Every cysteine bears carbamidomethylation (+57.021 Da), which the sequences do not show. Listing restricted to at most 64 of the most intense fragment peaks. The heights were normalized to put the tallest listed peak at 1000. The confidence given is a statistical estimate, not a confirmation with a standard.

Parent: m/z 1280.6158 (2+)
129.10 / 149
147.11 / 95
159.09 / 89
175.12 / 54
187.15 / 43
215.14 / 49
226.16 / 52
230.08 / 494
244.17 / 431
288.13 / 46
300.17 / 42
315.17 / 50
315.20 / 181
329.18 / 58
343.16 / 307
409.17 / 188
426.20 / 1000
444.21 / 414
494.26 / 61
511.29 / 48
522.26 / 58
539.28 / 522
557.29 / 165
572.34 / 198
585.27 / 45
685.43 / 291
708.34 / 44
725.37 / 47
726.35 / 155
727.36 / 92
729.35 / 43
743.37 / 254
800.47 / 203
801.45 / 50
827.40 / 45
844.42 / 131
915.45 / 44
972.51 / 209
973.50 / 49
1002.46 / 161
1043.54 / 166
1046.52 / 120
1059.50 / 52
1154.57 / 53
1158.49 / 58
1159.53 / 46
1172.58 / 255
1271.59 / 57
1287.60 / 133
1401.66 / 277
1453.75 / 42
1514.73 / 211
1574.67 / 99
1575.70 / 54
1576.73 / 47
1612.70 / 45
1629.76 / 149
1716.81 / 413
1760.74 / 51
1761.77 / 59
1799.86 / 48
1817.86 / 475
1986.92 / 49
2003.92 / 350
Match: DNLTLWTSDLNDEAGDDIKEAPK, 99%
Elemental formula: C109H170N28O43 | Error: +7.6 ppm | Share of listed intensity explained: 86% | Measured neutral mass: 2559.217 Da | Residues whose order the peaks leave open: D1-N2, G15-D16, K19-E20
Fragment assignments: 426.20: b4-H2O; 539.28: b5-H2O; 230.08: b2; 1817.86: y17; 244.17: y2; 444.21: b4; 1716.81: y16; 2003.92: y18; 343.16: b3; 685.43: y6; 1401.66: y13; 1172.58: y11; 743.37: b6; 1514.73: y14; 972.51: y9; 800.47: y7; 572.34: y5; 315.20: y3; 1043.54: y10; 557.29: b5; 1002.46: y18^2; 726.35: b6-NH3; 1629.76: y15; 129.10: y1-H2O; 1287.60: y12; 844.42: b7; 147.11: y1; 159.09: immonium W; 329.18: NLT internal; 1271.59: prec-H2O^2; 1154.57: y11-H2O; 226.16: y2-H2O; 1760.74: b16; 315.17: a3; 1986.92: y18-NH3; 215.14: LT internal; 1799.86: y17-H2O; 725.37: b6-H2O; 288.13: WT internal; 1612.70: y15-NH3; 827.40: b7-NH3; 187.15: LT-CO internal; 300.17: LW internal

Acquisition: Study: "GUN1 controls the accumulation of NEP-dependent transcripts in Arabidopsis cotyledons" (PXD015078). organism=Arabidopsis thaliana. Experimental condition: strain: Col-0; genotype: wild type; material: seedlings (cotyledons); treatment: lincomycin; time: 6 days after sowing; extract: soluble protein fraction. Digestion of the proteins employed trypsin. Acquired on Q Exactive.